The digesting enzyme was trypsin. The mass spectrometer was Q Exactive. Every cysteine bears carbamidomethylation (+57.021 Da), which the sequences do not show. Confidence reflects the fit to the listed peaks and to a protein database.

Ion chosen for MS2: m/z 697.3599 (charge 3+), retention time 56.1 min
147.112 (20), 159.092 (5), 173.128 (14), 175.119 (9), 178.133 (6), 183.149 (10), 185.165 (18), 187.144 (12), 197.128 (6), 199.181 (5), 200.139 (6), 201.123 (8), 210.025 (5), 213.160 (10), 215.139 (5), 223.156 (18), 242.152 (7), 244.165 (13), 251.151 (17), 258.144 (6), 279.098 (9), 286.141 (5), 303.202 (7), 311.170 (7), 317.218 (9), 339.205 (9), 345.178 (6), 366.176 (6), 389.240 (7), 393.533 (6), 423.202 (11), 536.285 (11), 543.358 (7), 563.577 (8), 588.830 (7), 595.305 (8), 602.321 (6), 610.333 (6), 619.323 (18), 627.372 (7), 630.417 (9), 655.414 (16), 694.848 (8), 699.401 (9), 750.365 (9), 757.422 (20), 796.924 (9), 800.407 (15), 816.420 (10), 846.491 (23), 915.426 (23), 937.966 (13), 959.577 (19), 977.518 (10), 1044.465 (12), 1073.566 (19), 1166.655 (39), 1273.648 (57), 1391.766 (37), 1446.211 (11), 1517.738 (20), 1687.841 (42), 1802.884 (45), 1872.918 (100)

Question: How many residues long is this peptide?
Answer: The peptide is 18 residues long.

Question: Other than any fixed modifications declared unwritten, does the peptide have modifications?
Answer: No, nothing to report.

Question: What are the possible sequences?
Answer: {"HIDGLTYDESLTDKILEK": 0.99}

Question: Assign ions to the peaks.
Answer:
147.112 y1
223.156 a2
251.151 b2
258.144 y2-H2O
286.141 internal-IDG
345.178 internal-TDK
366.176 b3
389.240 y3
423.202 b4
536.285 b5
619.323 b6-H2O
630.417 y5
800.407 b7
846.491 y7
915.426 b8
959.577 y8
1044.465 b9
1273.648 y11-NH3

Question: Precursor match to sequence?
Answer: Since the calculated m/z is 697.3599, the error works out to 0.0 ppm.